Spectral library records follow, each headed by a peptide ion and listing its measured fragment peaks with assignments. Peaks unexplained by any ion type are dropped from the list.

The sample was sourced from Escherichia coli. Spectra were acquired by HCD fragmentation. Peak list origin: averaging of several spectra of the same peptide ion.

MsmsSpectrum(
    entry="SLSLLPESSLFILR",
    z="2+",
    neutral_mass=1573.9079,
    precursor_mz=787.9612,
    peaks=[
    (120.081,10,"imm F"),
    (173.129,23,"a2+"),
    (175.120,12,"y1+"),
    (183.114,2,"b2-H2O+"),
    (183.150,5,"internal-LP-CO"),
    (199.109,4,"internal-PE-CO"),
    (201.124,30,"b2+"),
    (211.145,4,"internal-LP"),
    (227.103,5,"internal-PE"),
    (270.146,30,"b3-H2O+"),
    (288.157,17,"b3+"),
    (288.203,3,"y2+"),
    (314.136,4,"internal-PES"),
    (373.246,3,"a4+"),
    (383.231,27,"b4-H2O+"),
    (401.241,9,"b4+"),
    (486.331,3,"a5+"),
    (496.316,4,"b5-H2O+"),
    (514.327,2,"b5+"),
    (531.306,7,"y9++"),
    (661.321,3,"internal-PESSLF"),
    (835.508,9,"y7+"),
    (964.549,4,"y8+"),
    (1043.588,2,"y9-H2O+"),
    (1044.580,3,"y9-NH3+"),
    (1061.603,100,"y9+"),
    (1174.687,11,"y10+"),
    (1374.806,3,"y12+")
]
)
Probability correct: 0.99

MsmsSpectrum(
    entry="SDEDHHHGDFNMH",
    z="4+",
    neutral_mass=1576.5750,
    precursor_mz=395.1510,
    peaks=[
    (110.072,100,"imm H"),
    (120.081,19,"imm F"),
    (156.077,59,"y1+"),
    (175.071,6,"a2+"),
    (195.088,2,"internal-HG"),
    (203.066,5,"b2+"),
    (225.098,5,"internal-DH-CO"),
    (247.130,2,"internal-HH-CO"),
    (253.093,3,"internal-DH"),
    (262.118,3,"internal-FN"),
    (269.107,3,"y2-H2O+"),
    (275.125,8,"internal-HH"),
    (287.117,7,"y2+"),
    (310.115,3,"internal-HGD"),
    (390.152,2,"internal-DHH"),
    (401.160,4,"y3+"),
    (429.169,4,"y7++"),
    (447.172,4,"internal-HHGD"),
    (497.162,3,"internal-DEDH"),
    (497.703,2,"y8++"),
    (506.679,3,"b9-H2O++"),
    (515.685,3,"b9++"),
    (548.228,3,"y4+"),
    (702.266,3,"y6-H2O+"),
    (720.276,6,"y6+"),
    (857.337,3,"y7+")
]
)
Probability correct: 0.99

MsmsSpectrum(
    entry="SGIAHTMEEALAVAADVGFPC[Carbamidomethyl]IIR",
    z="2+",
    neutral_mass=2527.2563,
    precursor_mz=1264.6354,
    peaks=[
    (110.071,100,"imm H"),
    (120.081,12,"imm F"),
    (175.119,44,"y1+"),
    (181.109,20,"internal-AH-CO"),
    (209.104,35,"internal-AH"),
    (239.114,28,"internal-HT"),
    (258.091,22,"internal-PC[Carbamidomethyl]"),
    (258.146,34,"b3+"),
    (292.143,9,"internal-AHT-H2O"),
    (310.151,20,"internal-AHT"),
    (329.184,11,"b4+"),
    (371.176,28,"internal-PC[Carbamidomethyl]I"),
    (401.290,7,"y3+"),
    (438.246,56,"a5+"),
    (466.242,46,"b5+"),
    (539.294,13,"a6+"),
    (549.280,25,"b6-H2O+"),
    (567.288,48,"b6+"),
    (641.346,32,"y5-NH3+"),
    (658.370,37,"y5+"),
    (680.322,16,"b7-H2O+"),
    (698.333,12,"b7+"),
    (827.378,20,"b8+"),
    (862.466,26,"y7+"),
    (956.416,25,"b9+"),
    (961.529,92,"y8+"),
    (1027.454,27,"b10+"),
    (1076.571,14,"y9+"),
    (1147.597,18,"y10+"),
    (1211.585,11,"b12+"),
    (1218.635,36,"y11+"),
    (1317.709,24,"y12+"),
    (1388.737,47,"y13+"),
    (1501.825,22,"y14+"),
    (1572.881,25,"y15+"),
    (1573.869,28,"y15+ 13C"),
    (1701.916,22,"y16+"),
    (1830.957,17,"y17+")
]
)
Probability correct: 0.99

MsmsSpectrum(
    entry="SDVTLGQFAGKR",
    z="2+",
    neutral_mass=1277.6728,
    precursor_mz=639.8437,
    peaks=[
    (101.071,43,"imm Q"),
    (120.081,100,"imm F"),
    (158.092,14,"y1-NH3+"),
    (175.118,71,"y1+"),
    (203.066,32,"b2+"),
    (385.170,19,"b4-H2O+"),
    (578.339,15,"y5+"),
    (763.419,68,"y7+"),
    (876.502,29,"y8+"),
    (977.550,23,"y9+"),
    (978.551,24,"y9+ 13C")
]
)
Probability correct: 0.99